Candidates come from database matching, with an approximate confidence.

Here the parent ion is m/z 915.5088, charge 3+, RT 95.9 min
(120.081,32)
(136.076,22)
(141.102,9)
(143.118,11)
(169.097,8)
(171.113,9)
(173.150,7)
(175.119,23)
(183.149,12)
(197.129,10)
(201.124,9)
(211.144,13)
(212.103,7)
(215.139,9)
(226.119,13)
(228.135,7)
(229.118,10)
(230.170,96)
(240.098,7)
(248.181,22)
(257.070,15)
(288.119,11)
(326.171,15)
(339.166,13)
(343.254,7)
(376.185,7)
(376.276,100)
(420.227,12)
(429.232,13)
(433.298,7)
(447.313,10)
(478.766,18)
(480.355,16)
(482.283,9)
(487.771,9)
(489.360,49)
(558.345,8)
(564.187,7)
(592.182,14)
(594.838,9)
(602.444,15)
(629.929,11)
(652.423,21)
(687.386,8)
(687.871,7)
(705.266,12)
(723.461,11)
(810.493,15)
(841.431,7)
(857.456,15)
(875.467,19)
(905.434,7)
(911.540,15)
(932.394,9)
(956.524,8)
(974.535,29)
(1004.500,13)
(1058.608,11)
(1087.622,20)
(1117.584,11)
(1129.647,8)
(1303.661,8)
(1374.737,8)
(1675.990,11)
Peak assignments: y1 at 376.276 | y2 at 489.360 | y3 at 652.423 | y4 at 723.461 | y5 at 810.493 | y6 at 911.540 | y7 at 1058.608 | y8 at 1129.647 | b3 at 558.345 | b4 at 687.386 | b6 at 875.467 | b7 at 974.535 | b8 at 1087.622 | b11 at 1374.737 | b6-H2O at 857.456 | b7-H2O at 956.524 | internal GL-CO at 143.118 | internal GL at 171.113 | internal LT-H2O at 197.129 | internal TV at 201.124 | internal LT at 215.139 | internal GLG at 228.135 | internal TEG at 288.119 | immonium F at 120.081 | immonium Y at 136.076 | tag ion at 230.170
Best candidate: (tmt)-SLQESTVLTEGLGAAFTSAYLK(tmt)
Est. probability: 0.99
Mods: a TMT 6/10/11-plex tag on the N-terminus and a TMT 6/10/11-plex tag on K22
Chemical formula: C118[13C]8H204N26[15N]2O39
Monoisotopic mass: 2743.5050 Da
Precursor mass error: -0.1 ppm
Intensity explained: 57%
Bonds covered: 14 of 21
Precursor neutral mass: 2743.505 Da

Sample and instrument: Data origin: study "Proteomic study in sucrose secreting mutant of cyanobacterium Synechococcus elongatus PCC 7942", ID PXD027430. Source species: Synechococcus elongatus PCC 7942 = FACHB-805. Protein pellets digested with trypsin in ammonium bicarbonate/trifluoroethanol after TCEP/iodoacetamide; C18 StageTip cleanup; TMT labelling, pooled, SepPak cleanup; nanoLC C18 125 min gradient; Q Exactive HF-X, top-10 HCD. Sample conditions: strain: PCC 7942. Protein digestion was performed with trypsin.